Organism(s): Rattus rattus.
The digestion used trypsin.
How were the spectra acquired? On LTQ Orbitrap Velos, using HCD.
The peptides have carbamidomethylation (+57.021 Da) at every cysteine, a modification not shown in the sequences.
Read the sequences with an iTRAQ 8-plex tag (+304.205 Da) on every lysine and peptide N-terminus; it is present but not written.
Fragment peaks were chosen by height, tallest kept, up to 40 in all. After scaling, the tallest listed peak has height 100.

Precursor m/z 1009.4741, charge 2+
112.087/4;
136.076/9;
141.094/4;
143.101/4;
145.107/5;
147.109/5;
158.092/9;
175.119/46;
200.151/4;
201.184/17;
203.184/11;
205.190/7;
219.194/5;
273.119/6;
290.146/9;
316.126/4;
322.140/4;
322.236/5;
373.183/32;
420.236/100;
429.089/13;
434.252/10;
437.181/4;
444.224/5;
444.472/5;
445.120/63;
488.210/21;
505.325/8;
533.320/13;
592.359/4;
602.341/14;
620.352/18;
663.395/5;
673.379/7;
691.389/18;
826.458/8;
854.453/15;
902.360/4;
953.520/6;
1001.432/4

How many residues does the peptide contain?
Length: 15 residues.

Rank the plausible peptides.
DLSAYVVNNADDM[Oxidation]DR
Probability correct: 0.99

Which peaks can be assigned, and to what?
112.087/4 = imm. R-NH3;
136.076/9 = imm. Y;
141.094/4 = none;
143.101/4 = none;
145.107/5 = none;
147.109/5 = none;
158.092/9 = y1-NH3;
175.119/46 = y1;
200.151/4 = none;
201.184/17 = none;
203.184/11 = none;
205.190/7 = none;
219.194/5 = none;
273.119/6 = y2-NH3;
290.146/9 = y2;
316.126/4 = none;
322.140/4 = SAY internal;
322.236/5 = none;
373.183/32 = y3-CH4SO;
420.236/100 = b1;
429.089/13 = none;
434.252/10 = none;
437.181/4 = y3;
444.224/5 = none;
444.472/5 = none;
445.120/63 = none;
488.210/21 = y4-CH4SO;
505.325/8 = a2;
533.320/13 = b2;
592.359/4 = a3;
602.341/14 = b3-H2O;
620.352/18 = b3;
663.395/5 = a4;
673.379/7 = b4-H2O;
691.389/18 = b4;
826.458/8 = a5;
854.453/15 = b5;
902.360/4 = y8-CH4SO;
953.520/6 = b6;
1001.432/4 = y9-CH4SO

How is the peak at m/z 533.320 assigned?
Ion b2 is the peak at m/z 533.320: the first 2 residues (DL), charge 1+.

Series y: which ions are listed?
y1, y2 and y3.